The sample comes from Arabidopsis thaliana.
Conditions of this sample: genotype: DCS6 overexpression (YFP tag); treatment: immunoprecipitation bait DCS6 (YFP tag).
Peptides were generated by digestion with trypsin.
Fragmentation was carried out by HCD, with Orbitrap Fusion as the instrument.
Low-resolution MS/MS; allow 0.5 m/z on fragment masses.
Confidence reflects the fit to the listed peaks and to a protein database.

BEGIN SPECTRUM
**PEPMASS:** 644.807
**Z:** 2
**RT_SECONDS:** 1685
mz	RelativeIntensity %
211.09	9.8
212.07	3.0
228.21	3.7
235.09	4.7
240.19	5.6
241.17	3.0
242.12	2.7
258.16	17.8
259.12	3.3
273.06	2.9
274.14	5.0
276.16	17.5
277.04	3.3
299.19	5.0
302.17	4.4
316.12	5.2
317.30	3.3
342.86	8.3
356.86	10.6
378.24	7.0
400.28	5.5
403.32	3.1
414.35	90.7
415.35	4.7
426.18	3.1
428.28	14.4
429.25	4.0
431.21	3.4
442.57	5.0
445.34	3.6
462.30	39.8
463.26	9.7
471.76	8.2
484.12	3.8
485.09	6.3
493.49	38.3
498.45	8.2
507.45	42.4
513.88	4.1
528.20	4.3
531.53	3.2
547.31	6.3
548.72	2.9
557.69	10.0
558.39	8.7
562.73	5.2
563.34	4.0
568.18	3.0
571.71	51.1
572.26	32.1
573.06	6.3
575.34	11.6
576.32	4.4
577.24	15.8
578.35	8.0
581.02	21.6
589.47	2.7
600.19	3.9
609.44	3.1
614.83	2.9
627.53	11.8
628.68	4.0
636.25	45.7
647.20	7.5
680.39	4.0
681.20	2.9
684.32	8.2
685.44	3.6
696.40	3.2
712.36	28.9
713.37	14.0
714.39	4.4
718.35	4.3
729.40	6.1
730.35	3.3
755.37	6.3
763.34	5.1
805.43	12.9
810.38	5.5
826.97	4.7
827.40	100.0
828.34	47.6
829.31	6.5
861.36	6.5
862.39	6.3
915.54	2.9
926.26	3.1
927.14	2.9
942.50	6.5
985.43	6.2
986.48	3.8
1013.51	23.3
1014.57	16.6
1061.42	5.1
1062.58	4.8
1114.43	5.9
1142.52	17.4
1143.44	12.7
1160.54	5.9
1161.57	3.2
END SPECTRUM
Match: ARAEFHDWEK (0.99)
Calculated monoisotopic mass: 1287.5996 Da | Backbone bonds with an ion: 8 of 9 | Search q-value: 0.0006 | Order taken from the database: A1-R2
Annotation: 827.40 is b7, 414.35 is b7^2, 571.71 is b9^2, 828.34 is b7 iso1, 636.25 is p-18^2, 507.45 is b8^2, 462.30 is y3, 712.36 is b6, 1013.51 is b8, 258.16 is y2-18, 276.16 is y2, 1142.52 is b9, 1014.57 is b8 iso1, 577.24 is y4, 428.28 is b4, 713.37 is b6 iso1, 1143.44 is b9 iso1, 575.34 is b5, 356.86 is b6^2, 211.09 is b2-17, 463.26 is y3 iso1, 578.35 is y4 iso1, 861.36 is y6, 547.31 is a5, 810.38 is b7-17, 400.28 is a4, 1061.42 is y8, 299.19 is b3, 576.32 is b5 iso1, 429.25 is b4 iso1, 228.21 is b2, 696.40 is y5-18